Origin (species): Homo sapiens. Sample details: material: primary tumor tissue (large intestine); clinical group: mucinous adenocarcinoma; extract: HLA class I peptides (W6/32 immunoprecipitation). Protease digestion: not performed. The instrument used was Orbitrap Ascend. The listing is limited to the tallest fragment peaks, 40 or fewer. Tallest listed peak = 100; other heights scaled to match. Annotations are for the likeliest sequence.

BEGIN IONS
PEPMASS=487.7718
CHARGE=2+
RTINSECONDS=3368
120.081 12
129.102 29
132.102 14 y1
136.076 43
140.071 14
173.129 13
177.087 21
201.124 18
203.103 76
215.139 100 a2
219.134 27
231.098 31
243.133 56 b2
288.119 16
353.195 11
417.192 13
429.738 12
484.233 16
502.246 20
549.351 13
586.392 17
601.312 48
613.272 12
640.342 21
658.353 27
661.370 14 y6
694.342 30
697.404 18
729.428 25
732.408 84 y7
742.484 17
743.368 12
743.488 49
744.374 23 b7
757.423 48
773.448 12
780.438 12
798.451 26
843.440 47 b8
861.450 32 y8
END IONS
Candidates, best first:
1. IEANGKMVI 99%
Mods: none
Chemical formula: C42H75N11O13S
Precursor error: +2.5 ppm
Explained intensity: 33%
Precursor neutral mass: 973.529 Da